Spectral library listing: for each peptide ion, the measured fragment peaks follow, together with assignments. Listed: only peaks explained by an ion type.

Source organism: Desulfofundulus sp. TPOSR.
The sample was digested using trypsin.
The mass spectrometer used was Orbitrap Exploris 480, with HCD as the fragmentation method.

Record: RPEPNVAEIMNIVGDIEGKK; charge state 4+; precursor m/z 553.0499
104.0537 203 immonium M
129.1027 106 y1-H2O
201.0886 168 internal AE
243.1369 124 internal EI
254.1617 230 b2
383.2061 231 b3
594.3019 999 b5
602.3249 220 y11^2+
658.8712 140 y12^2+
665.3775 208 a6
693.3655 410 b6
746.4088 563 y7
758.9122 175 y14^2+
764.4141 207 b7
845.4742 508 y8
893.4385 146 b8
958.5612 148 y9
1072.6077 150 y10
Confidence in the match: firm, 99%

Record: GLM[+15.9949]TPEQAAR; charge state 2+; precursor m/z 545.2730
101.0712 33 immonium Q
143.1182 240 a2
171.1135 149 b2
175.1196 212 y1
221.0965 66 internal M[+15.9949]T-CO
231.0807 36 internal M[+15.9949]T-H2O
246.1558 29 y2
249.0910 128 internal M[+15.9949]T
317.1942 48 y3
318.1481 146 b3
336.1801 73 y6^2+
355.2007 28 b4-CH4SO
377.6976 43 y7-H2O^2+
428.2243 29 y4-NH3
445.2554 57 y4
451.2163 193 y8-H2O^2+
574.2952 58 y5
654.3260 52 y6-NH3
671.3490 999 y6
772.3974 485 y7
855.4356 80 y8-CH4SO
901.4234 60 y8-H2O
Confidence in the match: firm, 99%

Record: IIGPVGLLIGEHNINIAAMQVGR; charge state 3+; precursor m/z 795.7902
104.0534 157 immonium M
110.0720 95 immonium H
127.0877 158 internal GP-CO
155.0828 229 internal GP
169.1339 110 internal PV-CO
175.1203 103 y1
197.1289 87 internal PV
199.1812 999 a2
227.1772 252 b2
254.1521 170 internal GPV
284.2003 174 b3
509.3484 131 a6
537.3461 211 b6
650.4289 92 b7
661.3423 197 y6
662.3548 145 y12^2+
701.3908 92 y20^3+
732.3848 406 y7
755.3908 138 y14^2+
755.8887 213 y14^2+ 13C
811.9324 266 y15^2+
845.4750 179 y8
868.4679 322 y16^2+
925.0146 99 y17^2+
953.5206 443 y18^2+
954.0293 596 y18^2+ 13C
959.5107 312 y9
1003.0584 131 y19^2+
1071.6014 135 y21-NH3^2+
1072.5823 246 y10
1080.1067 991 y21^2+
1186.6505 99 y11
1323.6892 119 y12
1509.7687 270 y14
1622.8541 93 y15
Confidence in the match: firm, 99%

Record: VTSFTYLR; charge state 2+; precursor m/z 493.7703
120.0814 193 immonium F
136.0767 50 immonium Y
173.1292 342 a2
175.1202 144 y1
183.1136 105 b2-H2O
201.1240 180 b2
270.1446 44 b3-H2O
288.2063 41 y2
384.7098 42 y6-H2O^2+
451.2699 110 y3
552.3169 237 y4
699.3851 233 y5
786.4178 999 y6
869.4614 48 y7-H2O
887.4660 452 y7
Confidence in the match: firm, 99%

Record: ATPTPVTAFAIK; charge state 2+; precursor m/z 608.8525
129.1028 177 y1-H2O
145.0976 165 a2
147.1136 63 y1
155.0822 71 b2-H2O
173.0931 127 b2
252.1351 78 b3-H2O
272.1612 102 internal VTA
423.7592 568 y8^2+
474.2847 76 y9^2+
516.2878 51 internal PVTAF
522.8099 109 y10^2+
564.3328 76 y11-H2O^2+
599.8496 218 p-H2O^2+
650.3904 211 y6
749.4584 88 y7
846.5120 999 y8
947.5540 96 y9
1044.6154 192 y10
Confidence in the match: firm, 99%

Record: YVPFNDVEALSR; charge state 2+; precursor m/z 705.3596
120.0816 109 immonium F
136.0762 363 immonium Y
175.1200 135 y1
185.1300 34 internal AL
235.1451 446 a2
245.1298 209 b2-H2O
262.1535 35 y2
263.1394 98 b2
359.1749 95 internal PFN
375.2319 33 y3
446.2734 115 y4
474.1983 149 internal PFND
525.7639 27 y9^2+
565.2880 29 y10-H2O^2+
565.7789 83 y10-NH3^2+
574.2930 999 y10^2+
575.3138 250 y5
623.8245 33 y11^2+
674.3861 227 y6
789.4156 182 y7
818.3752 30 b7-NH3
886.4381 47 y8-NH3
903.4573 765 y8
1050.5270 411 y9
1147.5775 716 y10
Confidence in the match: firm, 99%